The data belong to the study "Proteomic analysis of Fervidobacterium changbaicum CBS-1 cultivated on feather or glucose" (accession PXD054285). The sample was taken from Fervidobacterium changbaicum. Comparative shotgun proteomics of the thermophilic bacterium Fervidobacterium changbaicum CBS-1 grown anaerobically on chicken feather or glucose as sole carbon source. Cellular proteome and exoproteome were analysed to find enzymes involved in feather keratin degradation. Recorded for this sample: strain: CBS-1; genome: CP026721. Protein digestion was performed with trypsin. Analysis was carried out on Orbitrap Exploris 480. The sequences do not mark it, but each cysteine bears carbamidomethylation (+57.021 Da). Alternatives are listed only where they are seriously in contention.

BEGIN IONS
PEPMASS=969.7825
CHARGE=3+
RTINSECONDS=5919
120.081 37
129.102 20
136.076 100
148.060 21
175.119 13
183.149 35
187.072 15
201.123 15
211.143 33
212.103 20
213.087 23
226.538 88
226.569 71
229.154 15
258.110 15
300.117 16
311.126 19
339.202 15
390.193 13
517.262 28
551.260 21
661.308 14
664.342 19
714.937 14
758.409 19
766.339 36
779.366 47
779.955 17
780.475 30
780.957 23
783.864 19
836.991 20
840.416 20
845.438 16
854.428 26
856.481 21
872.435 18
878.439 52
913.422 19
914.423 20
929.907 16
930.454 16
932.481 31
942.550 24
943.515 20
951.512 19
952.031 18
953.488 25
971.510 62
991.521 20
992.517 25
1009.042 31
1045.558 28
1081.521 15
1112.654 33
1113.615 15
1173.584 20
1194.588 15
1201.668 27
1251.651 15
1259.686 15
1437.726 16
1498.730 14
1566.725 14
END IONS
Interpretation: TDANGVAHFPAIDAGEYEVIIGGPDSYE
Chance of being right: 90%
Close rivals: -
Calculated monoisotopic mass: 2906.3246 Da | Precursor mass error: +0.4 ppm | Backbone bonds with an ion: 8 of 27 | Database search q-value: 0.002 | Peptide ends: one end was not made by the enzyme | Stretches of unproven order: T1-H8, P10-A11, D13-E16, Y17-E18, V19-S26
Fragment ions: 120.081 (immonium F); 136.076 (immonium Y); 148.060 (y1); 311.126 (y2); 766.339 (b8); 783.864 (b16(2+)); 913.422 (b9); 914.423 (b9+i); 929.907 (b18(2+)); 1081.521 (b11); 1194.588 (b12); 1566.725 (b16)